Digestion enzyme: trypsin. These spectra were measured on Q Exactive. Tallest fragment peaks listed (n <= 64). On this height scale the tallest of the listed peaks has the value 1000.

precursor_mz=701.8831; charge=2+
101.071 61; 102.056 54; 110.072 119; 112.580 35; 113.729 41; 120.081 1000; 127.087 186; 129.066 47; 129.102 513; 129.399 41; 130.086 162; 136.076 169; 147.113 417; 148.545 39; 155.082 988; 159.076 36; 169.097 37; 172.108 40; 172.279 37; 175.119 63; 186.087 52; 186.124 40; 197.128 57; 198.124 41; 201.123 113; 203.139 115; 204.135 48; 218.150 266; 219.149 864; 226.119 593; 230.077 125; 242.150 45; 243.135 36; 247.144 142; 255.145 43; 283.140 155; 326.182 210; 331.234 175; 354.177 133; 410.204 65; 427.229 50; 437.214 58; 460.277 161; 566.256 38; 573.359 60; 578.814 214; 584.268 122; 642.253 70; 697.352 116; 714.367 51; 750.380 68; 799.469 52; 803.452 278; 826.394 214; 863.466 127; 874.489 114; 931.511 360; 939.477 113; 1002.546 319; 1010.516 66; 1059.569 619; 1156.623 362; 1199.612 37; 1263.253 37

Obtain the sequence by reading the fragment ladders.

The precursor m/z of 701.8831 at charge 2+ translates to a neutral mass of 1401.752 Da.

For the y series, read from the C-terminus and start from water plus a proton (19.018):
y1 147.113: +128.095 = K
y2 218.150: +71.037 = A
y3 331.234: +113.084 = L/I
y4 460.277: +129.043 = E
y5 573.359: +113.082 = L/I
y7 803.452: +230.093 = possibly E + T, or M + V (order not shown)
y8 874.489: +71.037 = A
y9 931.511: +57.022 = G
y10 1002.546: +71.035 = A
y11 1059.569: +57.023 = G
y12 1156.623: +97.054 = P
Subtract the last y ion from the whole peptide (MH+): 246.14 = possibly F + V (order not shown)

These steps get as far as <gap 246.14>PGAGA<gap 230.093>LELAK, leaving the gaps open. L = Leu or Ile.

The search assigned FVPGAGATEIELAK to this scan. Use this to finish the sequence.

The gap of 246.14 is FV, calculated 246.137.
The gap of 230.093 is TE, calculated 230.090.
The peptide's calculated mass is 1401.750 Da.

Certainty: 99%
Assignments: [(101.071, "internal GA-CO"), (102.056, "imm(E)"), (120.081, "imm(F)"), (127.087, "internal PG-CO"), (129.066, "internal GA"), (129.102, "y1-H2O"), (130.086, "y1-NH3"), (147.113, "y1"), (155.082, "internal PG"), (186.087, "internal GAG"), (197.128, "internal VP"), (201.123, "y2-NH3"), (218.150, "y2"), (219.149, "a2"), (226.119, "internal PGA"), (243.135, "internal EI"), (247.144, "b2"), (283.140, "internal PGAG"), (331.234, "y3"), (354.177, "internal PGAGA"), (460.277, "y4"), (573.359, "y5"), (578.814, "y12++"), (803.452, "y7"), (874.489, "y8"), (931.511, "y9"), (1002.546, "y10"), (1059.569, "y11"), (1156.623, "y12")]